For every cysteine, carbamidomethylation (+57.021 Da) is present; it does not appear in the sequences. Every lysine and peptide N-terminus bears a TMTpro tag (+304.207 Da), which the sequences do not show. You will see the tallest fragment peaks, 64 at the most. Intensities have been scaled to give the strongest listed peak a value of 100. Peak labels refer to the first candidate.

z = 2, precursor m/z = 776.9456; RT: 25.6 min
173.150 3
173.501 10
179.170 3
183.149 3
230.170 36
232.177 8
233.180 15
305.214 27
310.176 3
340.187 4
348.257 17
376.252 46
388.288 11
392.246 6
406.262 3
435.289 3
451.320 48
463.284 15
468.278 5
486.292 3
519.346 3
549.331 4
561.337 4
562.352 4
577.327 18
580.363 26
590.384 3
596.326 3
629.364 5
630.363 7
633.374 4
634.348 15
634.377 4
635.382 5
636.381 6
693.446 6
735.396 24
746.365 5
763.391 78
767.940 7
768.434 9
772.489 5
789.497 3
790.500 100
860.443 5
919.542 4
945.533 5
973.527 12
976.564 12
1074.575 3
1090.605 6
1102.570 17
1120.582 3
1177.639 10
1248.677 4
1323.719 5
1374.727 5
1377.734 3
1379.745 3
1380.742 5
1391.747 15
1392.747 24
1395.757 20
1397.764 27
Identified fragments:
- 790.500: y4
- 763.391: b5
- 451.320: y1
- 376.252: b1
- 305.214: cleaved tag
- 580.363: y2
- 735.396: a5
- 577.327: b3
- 1102.570: b8
- 348.257: a1
- 634.348: b4
- 463.284: b2
- 973.527: b7
- 976.564: y6
- 1177.639: y8
- 768.434: parent-17^2+
- 767.940: parent-18^2+
- 1090.605: y7
- 693.446: y3
- 860.443: b6
- 772.489: y4-18
- 945.533: a7
- 746.365: b5-17
- 340.187: internal EPL
- 919.542: y5
- 549.331: a3
- 562.352: y2-18
- 435.289: a2
- 1074.575: a8
Assignment: ASNGEPLEK
Confidence: 99%
Could also be: none found
Theoretical neutral mass: 1551.8754 Da; Error: +0.8 ppm; Explained intensity: 67%; Cleavages seen: 8 of 8; Source protein: Migration and invasion enhancer 1 (Mien1, D3ZSU7); Residues: 96-104

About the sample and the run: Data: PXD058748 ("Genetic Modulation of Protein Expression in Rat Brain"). Species sampled: Rattus norvegicus. The sample: material: whole brain. The peptides come from proteins digested with trypsin. Instrument and fragmentation method: Orbitrap Fusion, HCD.